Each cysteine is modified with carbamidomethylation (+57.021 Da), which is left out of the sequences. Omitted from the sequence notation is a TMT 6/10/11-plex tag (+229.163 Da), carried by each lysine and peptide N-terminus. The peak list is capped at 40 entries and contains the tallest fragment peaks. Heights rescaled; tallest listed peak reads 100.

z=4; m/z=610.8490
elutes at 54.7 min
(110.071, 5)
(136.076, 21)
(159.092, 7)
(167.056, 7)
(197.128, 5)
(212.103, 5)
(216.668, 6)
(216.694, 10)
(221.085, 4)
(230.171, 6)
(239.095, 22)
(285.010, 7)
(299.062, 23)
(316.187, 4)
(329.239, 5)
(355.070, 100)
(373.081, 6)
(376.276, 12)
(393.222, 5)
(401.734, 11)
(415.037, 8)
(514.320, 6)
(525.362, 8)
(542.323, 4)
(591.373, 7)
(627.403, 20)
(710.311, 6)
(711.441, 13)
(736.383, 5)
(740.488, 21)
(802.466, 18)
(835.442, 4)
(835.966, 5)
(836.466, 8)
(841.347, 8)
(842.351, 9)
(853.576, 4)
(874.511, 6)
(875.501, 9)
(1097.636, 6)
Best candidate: GLGGILLEDIEEGLPNSQK
Confidence in the match: 90%
Modifications: only the fixed ones
Monoisotopic mass: 2439.3626 Da
Error: +1.7 ppm
Protein: Transcription initiation factor IIE subunit beta (Gtf2e2, D3ZCP9)
Protein positions: 171-189
Species: Rattus norvegicus
Stretches of unproven order: G1-G4, E8-D9, I10-L14, P15-N16, S17-Q18
Assigned peaks: 376.28 = y1 +K, 591.37 = y3 +SQ, 802.47 = y5 +PN, 401.73 = y5++, 514.32 = b4, 627.40 = b5 +I, 740.49 = b6 +L, 853.58 = b7 +L, 1097.64 = b9 +ED, 393.22 = y5-NH3++, 230.17 = whole tag
Probable co-eluting peptide: VPVWYIMDEFGSR (3+), giving 525.36 = b3, 710.31 = y6, 711.44 = b4, 841.35 = y7

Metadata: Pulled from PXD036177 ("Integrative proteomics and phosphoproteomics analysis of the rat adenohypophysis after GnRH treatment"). Sample from Rattus norvegicus. Enzyme: trypsin. Run on Q Exactive HF, fragmented with HCD.